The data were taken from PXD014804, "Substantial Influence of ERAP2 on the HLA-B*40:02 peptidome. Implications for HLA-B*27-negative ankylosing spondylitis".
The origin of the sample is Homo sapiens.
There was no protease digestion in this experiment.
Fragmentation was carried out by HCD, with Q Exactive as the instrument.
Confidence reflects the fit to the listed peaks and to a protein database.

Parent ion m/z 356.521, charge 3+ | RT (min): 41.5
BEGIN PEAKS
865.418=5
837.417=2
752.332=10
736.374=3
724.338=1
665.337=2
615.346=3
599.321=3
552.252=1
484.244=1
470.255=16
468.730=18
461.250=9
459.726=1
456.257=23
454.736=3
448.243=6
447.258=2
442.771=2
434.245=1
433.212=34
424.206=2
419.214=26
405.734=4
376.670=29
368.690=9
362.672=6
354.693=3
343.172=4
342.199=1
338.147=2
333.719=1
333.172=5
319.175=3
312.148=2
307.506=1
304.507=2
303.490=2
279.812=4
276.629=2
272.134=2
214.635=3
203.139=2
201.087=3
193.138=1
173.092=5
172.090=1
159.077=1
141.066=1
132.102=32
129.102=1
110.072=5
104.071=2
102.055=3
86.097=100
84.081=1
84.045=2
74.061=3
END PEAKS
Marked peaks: y1 = 132.102 | y2 = 203.139 | b2 = 201.087 | b3 = 338.147 | b5^2+ = 312.148 | b6 = 752.332 | b6^2+ = 376.670 | b7 = 865.418 | b7^2+ = 433.212 | b8^2+ = 468.730 | b7-H2O^2+ = 424.206 | b8-H2O^2+ = 459.726 | a2 = 173.092 | a6 = 724.338 | a7 = 837.417 | internal EHER = 552.252 | imm(E-H2O) = 84.045 | imm(L/I) = 86.097 | imm(E) = 102.055 | imm(H) = 110.072
Proposed peptides:
#1 AEHERELAL (high)
Molecular formula: C45H74N14O16 | Monoisotopic mass: 1066.5407 Da | Explained intensity: 61% | Bond coverage: 6 of 8 | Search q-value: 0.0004